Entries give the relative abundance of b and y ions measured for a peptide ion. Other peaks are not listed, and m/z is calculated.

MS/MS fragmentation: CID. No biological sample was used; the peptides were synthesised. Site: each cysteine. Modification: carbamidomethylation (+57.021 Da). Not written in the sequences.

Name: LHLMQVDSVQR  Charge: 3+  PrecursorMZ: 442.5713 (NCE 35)
126.079=1% <b2(2+)>
152.092=1% <y2(2+)>
175.119=9% <y1>
201.627=2% <y3(2+)>
245.143=9% <y4(2+)>
248.141=1% <b4(2+)>
251.150=4% <b2>
303.178=97% <y2>
312.170=36% <b5(2+)>
352.190=14% <y6(2+)>
361.705=100% <b6(2+)>
364.234=7% <b3>
402.246=23% <y3>
416.220=5% <y7(2+)>
419.218=61% <b7(2+)>
462.734=23% <b8(2+)>
481.740=3% <y8(2+)>
489.278=94% <y4>
495.275=13% <b4>
512.268=29% <b9(2+)>
538.282=2% <y9(2+)>
576.298=12% <b10(2+)>
604.305=72% <y5>
623.333=55% <b5>
703.373=13% <y6>
722.402=19% <b6>
831.432=1% <y7>
837.429=5% <b7>
924.461=1% <b8>
962.472=1% <y8>
1023.529=1% <b9>

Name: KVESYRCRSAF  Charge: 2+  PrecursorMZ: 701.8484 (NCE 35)
228.171=2% <b2>
237.123=1% <y2>
304.158=1% <b5(2+)>
324.155=1% <y3>
357.213=5% <b3>
382.208=1% <b6(2+)>
398.698=2% <y6(2+)>
444.245=3% <b4>
462.224=2% <b7(2+)>
480.229=10% <y7(2+)>
480.257=10% <y4>
523.745=100% <y8(2+)>
540.274=34% <b8(2+)>
583.790=13% <b9(2+)>
588.267=19% <y9(2+)>
607.309=5% <b5>
619.309=49% <b10(2+)>
637.801=12% <y10(2+)>
640.287=20% <y5>
763.410=9% <b6>
796.388=3% <y6>
923.440=3% <b7>
959.452=3% <y7>
1046.484=8% <y8>
1079.542=1% <b8>
1166.573=1% <b9>
1175.526=2% <y9>
1237.611=1% <b10>
1274.595=1% <y10>

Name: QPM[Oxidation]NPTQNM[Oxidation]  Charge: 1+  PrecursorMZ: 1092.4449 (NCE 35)
408.155=14% <y3>
509.202=3% <y4>
584.250=2% <b5>
606.255=100% <y5>
685.297=10% <b6>
720.298=21% <y6>
813.356=20% <b7>
867.333=41% <y7>
927.399=28% <b8>
964.386=14% <y8>

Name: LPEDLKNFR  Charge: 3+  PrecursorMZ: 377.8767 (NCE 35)
161.597=1% <y2(2+)>
322.187=1% <y2>
339.208=1% <y5(2+)>
340.187=100% <b3>
348.700=1% <b6(2+)>
396.722=1% <y6(2+)>
436.230=6% <y3>
455.214=29% <b4>
479.256=1% <b8(2+)>
564.325=1% <y4>
568.298=1% <b5>
677.409=1% <y5>
696.393=1% <b6>
792.436=1% <y6>
810.436=1% <b7>
921.479=1% <y7>

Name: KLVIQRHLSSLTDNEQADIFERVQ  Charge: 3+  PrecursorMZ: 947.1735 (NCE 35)
266.148=1% <y4(2+)>
341.255=2% <b3>
396.224=1% <y6(2+)>
402.246=12% <y3>
438.282=3% <b7(2+)>
454.339=6% <b4>
489.256=1% <y8(2+)>
494.824=17% <b8(2+)>
531.289=15% <y4>
538.340=12% <b9(2+)>
553.285=1% <y9(2+)>
581.856=12% <b10(2+)>
582.397=12% <b5>
617.807=2% <y10(2+)>
638.398=25% <b11(2+)>
674.828=2% <y11(2+)>
678.357=63% <y5>
688.922=17% <b12(2+)>
732.342=6% <y12(2+)>
738.498=13% <b6>
746.436=100% <b13(2+)>
782.866=3% <y13(2+)>
791.441=64% <y6>
803.457=39% <b14(2+)>
839.408=3% <y14(2+)>
867.979=54% <b15(2+)>
875.557=12% <b7>
906.468=64% <y7>
926.440=20% <y16(2+)>
932.008=37% <b16(2+)>

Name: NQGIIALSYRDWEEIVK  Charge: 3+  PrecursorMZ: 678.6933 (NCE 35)
243.109=6% <b2>
246.181=1% <y2>
300.130=3% <b3>
309.179=1% <y5(2+)>
359.265=1% <y3>
402.219=1% <y6(2+)>
413.214=3% <b4>
459.732=1% <y7(2+)>
488.308=1% <y4>
526.298=1% <b5>
537.783=1% <y8(2+)>
597.336=1% <b6>
616.325=1% <b11(2+)>
617.350=1% <y5>
619.314=2% <y9(2+)>
662.830=4% <y10(2+)>
709.365=1% <b12(2+)>
710.420=1% <b7>
719.372=6% <y11(2+)>
754.891=14% <y12(2+)>
797.452=1% <b8>
803.430=1% <y6>
811.433=38% <y13(2+)>
838.407=1% <b14(2+)>
867.975=9% <y14(2+)>
894.949=1% <b15(2+)>
896.486=100% <y15(2+)>
918.457=1% <y7>
944.484=1% <b16(2+)>
960.515=1% <b9>
1074.558=1% <y8>
1116.616=1% <b10>
1437.737=1% <y11>
1546.765=1% <b13>

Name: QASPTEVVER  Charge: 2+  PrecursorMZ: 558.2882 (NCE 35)
175.119=7% <y1>
200.103=15% <b2>
287.135=8% <b3>
304.162=34% <y2>
316.174=1% <y5(2+)>
384.188=1% <b4>
403.230=100% <y3>
415.224=86% <y7(2+)>
458.740=31% <y8(2+)>
485.235=2% <b5>
494.259=1% <y9(2+)>
502.298=68% <y4>
614.278=2% <b6>
631.341=20% <y5>
713.346=2% <b7>
732.389=6% <y6>
812.415=2% <b8>
829.441=43% <y7>
916.473=39% <y8>
941.457=2% <b9>
987.511=2% <y9>

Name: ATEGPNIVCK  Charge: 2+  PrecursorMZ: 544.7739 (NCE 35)
173.092=12% <b2>
302.135=5% <b3>
307.143=43% <y2>
317.173=1% <y5(2+)>
359.156=11% <b4>
365.699=3% <y6(2+)>
394.210=4% <y7(2+)>
406.212=60% <y3>
456.209=1% <b5>
458.731=86% <y8(2+)>
509.255=25% <y9(2+)>
519.296=7% <y4>
570.252=2% <b6>
633.339=2% <y5>
683.336=19% <b7>
730.392=51% <y6>
782.404=17% <b8>
787.413=100% <y7>
916.456=50% <y8>
942.435=21% <b9>
1017.503=1% <y9>

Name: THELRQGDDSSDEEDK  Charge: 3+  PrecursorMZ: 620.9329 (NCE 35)
196.095=1% <y3(2+)>
239.114=14% <b2>
241.124=1% <b4(2+)>
262.140=6% <y2>
319.174=1% <b5(2+)>
368.156=6% <b3>
383.204=1% <b6(2+)>
391.182=1% <y3>
405.162=1% <y7(2+)>
411.714=1% <b7(2+)>
469.228=8% <b8(2+)>
481.241=1% <b4>
520.189=8% <y9(2+)>
520.225=8% <y4>
526.741=11% <b9(2+)>
548.699=1% <y10(2+)>
570.257=3% <b10(2+)>
612.729=1% <y11(2+)>
613.773=1% <b11(2+)>
635.252=1% <y5>
637.342=1% <b5>
671.287=13% <b12(2+)>
690.779=5% <y12(2+)>
722.284=3% <y6>
735.808=8% <b13(2+)>
747.321=27% <y13(2+)>
765.400=1% <b6>
800.330=18% <b14(2+)>
809.316=11% <y7>
811.842=100% <y14(2+)>
822.422=1% <b7>
857.843=11% <b15(2+)>
880.372=1% <y15(2+)>
924.343=7% <y8>
937.449=1% <b8>
1039.370=1% <y9>
1052.476=1% <b9>
1096.391=1% <y10>
1139.508=1% <b10>
1224.450=1% <y11>
1226.540=1% <b11>
1341.567=1% <b12>
1380.551=1% <y12>
1470.609=1% <b13>

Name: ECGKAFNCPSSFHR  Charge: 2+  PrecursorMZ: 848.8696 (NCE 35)
290.081=2% <b2>
312.178=10% <y2>
347.102=2% <b3>
404.176=2% <b7(2+)>
445.701=1% <y7(2+)>
459.246=9% <y3>
475.197=4% <b4>
484.192=2% <b8(2+)>
502.722=3% <y8(2+)>
546.234=19% <b5>
546.278=19% <y4>
576.234=1% <b10(2+)>
576.256=1% <y9(2+)>
611.775=4% <y10(2+)>
633.310=8% <y5>
675.822=27% <y11(2+)>
693.284=10% <b12(2+)>
693.302=10% <b6>
704.333=37% <y12(2+)>
730.363=100% <y6>
761.814=3% <b13(2+)>
784.348=62% <y13(2+)>
807.345=10% <b7>
890.394=57% <y7>
967.376=12% <b8>
1004.437=63% <y8>
1064.429=1% <b9>
1151.461=75% <b10>
1151.505=75% <y9>
1222.542=83% <y10>
1238.493=2% <b11>
1350.637=2% <y11>
1385.561=5% <b12>
1407.659=4% <y12>
1522.620=16% <b13>